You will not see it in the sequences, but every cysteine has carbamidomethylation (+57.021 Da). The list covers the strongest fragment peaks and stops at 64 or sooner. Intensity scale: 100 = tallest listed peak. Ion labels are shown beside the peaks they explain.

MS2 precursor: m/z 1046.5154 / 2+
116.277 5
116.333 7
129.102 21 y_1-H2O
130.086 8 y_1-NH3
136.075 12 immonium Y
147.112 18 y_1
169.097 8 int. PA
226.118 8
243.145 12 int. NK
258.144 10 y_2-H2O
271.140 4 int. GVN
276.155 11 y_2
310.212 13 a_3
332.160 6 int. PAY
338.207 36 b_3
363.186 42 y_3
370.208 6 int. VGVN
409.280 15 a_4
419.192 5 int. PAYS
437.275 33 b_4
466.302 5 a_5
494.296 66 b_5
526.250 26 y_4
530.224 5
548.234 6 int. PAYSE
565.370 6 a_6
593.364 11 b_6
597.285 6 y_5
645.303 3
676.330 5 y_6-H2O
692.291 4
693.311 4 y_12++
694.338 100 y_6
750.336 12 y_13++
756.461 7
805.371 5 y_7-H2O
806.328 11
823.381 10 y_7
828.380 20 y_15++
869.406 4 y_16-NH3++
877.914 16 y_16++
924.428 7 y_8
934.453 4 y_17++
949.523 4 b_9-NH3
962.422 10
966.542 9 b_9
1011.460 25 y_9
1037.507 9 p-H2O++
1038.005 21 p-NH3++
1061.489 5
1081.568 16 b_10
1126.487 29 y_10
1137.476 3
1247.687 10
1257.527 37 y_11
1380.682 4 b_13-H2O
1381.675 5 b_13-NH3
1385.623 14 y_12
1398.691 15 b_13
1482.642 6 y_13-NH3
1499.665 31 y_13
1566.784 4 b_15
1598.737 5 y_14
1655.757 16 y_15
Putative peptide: [Gln->pyro-Glu]-QLIVGVNKMDSTEPAYSEK, probability 0.99
Chemical formula: C91H146N22O32S
Intensity explained: 91%
Bond coverage: 17 of 18
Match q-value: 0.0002
Organism: Homo sapiens
Neutral mass: 2091.016 Da

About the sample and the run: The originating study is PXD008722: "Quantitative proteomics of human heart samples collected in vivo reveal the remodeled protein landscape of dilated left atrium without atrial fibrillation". Biological source: Homo sapiens. Recorded for this sample: material: right atrium biopsy; clinical group: mitral valve regurgitation; fraction: 11. Peptides were produced with trypsin as the protease. Data were collected with HCD fragmentation on Q Exactive.